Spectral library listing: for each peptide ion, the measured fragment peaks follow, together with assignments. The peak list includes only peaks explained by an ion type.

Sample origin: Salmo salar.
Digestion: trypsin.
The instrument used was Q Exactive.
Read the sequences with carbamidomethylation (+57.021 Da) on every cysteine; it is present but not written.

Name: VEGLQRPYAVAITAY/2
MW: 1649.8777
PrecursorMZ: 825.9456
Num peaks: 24
173.092 43 TA internal
182.081 36 y1
201.123 34 a2
229.118 24 b2
286.139 14 b3
332.161 11 PYA internal
354.166 9 y3
371.229 7 a4
399.223 7 b4
431.229 6 PYAV internal
507.773 57 b9(2+)
557.305 27 b10(2+)
592.822 19 b11(2+)
683.382 20 b6
699.886 3 b13(2+)
943.497 13 b8
986.540 16 a9
1014.537 65 b9
1113.607 50 b10
1156.646 38 a11
1184.644 100 b11
1269.731 61 a12
1297.724 26 b12
1380.775 3 b13-H2O
Probability: 0.99